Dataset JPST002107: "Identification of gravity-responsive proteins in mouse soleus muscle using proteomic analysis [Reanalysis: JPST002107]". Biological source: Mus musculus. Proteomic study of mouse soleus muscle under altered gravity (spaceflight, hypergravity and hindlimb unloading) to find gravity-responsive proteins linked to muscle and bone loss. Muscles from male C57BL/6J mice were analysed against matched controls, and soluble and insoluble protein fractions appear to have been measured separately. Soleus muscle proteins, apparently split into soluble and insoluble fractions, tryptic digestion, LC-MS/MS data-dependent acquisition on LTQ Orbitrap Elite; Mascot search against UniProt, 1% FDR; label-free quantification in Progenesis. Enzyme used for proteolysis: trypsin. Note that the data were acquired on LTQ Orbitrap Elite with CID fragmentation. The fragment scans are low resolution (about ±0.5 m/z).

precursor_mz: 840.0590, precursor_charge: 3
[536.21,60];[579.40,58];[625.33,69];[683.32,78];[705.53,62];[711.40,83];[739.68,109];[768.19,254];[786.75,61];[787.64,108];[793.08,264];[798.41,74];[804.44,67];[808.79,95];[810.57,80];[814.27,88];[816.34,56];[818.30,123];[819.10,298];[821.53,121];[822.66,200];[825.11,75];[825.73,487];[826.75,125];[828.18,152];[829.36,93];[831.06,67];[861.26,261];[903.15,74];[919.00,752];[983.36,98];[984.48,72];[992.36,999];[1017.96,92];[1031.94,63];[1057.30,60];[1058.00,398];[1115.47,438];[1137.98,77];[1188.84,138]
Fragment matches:
- y5, 579.40
- y7 +EL, 821.53
- y14 2+, 739.68
- y15 2+ +G, 768.19
- y16 2+ +D, 825.73
- y17 2+ +A, 861.26
- y19 2+ +FD, 992.36
- y20 2+ +M, 1058.00
- y20 3+, 705.53
- y21 2+ +D, 1115.47
- y22 2+ +F, 1188.84
- y22 3+, 793.08
- b5, 536.21
- b6 +F, 683.32
- b7 +D, 798.41
- y7-NH3, 804.44
Suggested sequence: AAFDMFDADGGGDISVKELGTVM(ox)R [99%]
Molecular formula: C107H168N28O38S2; Precursor mass error: +1.4 ppm; Matched intensity: 56%; Cleavages seen: 11 of 23; Source protein: Troponin C, skeletal muscle (Tnnc2, P20801); Species: Mus musculus; Precursor neutral mass: 2517.155 Da